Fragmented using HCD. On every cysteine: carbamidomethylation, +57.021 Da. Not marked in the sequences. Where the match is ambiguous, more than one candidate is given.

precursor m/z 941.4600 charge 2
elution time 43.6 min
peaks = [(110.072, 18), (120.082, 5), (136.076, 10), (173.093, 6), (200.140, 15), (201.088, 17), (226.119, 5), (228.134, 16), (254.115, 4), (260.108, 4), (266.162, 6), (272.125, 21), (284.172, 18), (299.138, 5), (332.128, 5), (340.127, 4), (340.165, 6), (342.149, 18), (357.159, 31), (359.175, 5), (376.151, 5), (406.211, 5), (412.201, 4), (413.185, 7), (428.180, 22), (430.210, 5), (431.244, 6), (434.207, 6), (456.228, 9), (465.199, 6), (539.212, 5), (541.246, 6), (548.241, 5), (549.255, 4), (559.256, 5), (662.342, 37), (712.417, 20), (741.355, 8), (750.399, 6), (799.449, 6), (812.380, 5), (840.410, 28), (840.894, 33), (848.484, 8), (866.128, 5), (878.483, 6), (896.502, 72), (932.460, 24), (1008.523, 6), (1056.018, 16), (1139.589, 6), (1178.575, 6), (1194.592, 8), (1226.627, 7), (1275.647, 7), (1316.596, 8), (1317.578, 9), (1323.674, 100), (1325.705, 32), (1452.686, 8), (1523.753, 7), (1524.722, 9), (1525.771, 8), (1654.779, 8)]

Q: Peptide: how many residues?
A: 17 residues.

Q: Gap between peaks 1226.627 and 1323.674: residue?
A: The gap is 97.047, which matches proline (P), residue mass 97.053.

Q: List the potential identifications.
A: QVMAEPSNEPSPALFHK
Reliability: secure
Competing matches: none

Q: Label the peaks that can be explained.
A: 284.17 y2 +HK | 431.24 y3 +F | 712.42 y6 +PAL | 799.45 y7 +S | 896.50 y8 +P | 1139.59 y10 +NE | 1226.63 y11 +S | 1323.67 y12 +P | 662.34 y12(2+) | 1523.75 y14 +AE | 1654.78 y15 +M | 228.13 b2 +QV | 359.18 b3 +M | 430.21 b4 +A | 559.26 b5 +E | 266.16 y2-H2O | 878.48 y8-H2O | 1008.52 y9-NH3 | 342.15 b3-NH3 | 412.20 b4-H2O | 413.19 b4-NH3 | 541.25 b5-H2O | 200.14 a2 | 932.46 precursor-H2O(2+) | 173.09 int. AE-CO | 201.09 int. AE | 299.14 int. PSN | 332.13 int. MAE | 428.18 int. EPSN | 110.07 imm. H | 120.08 imm. F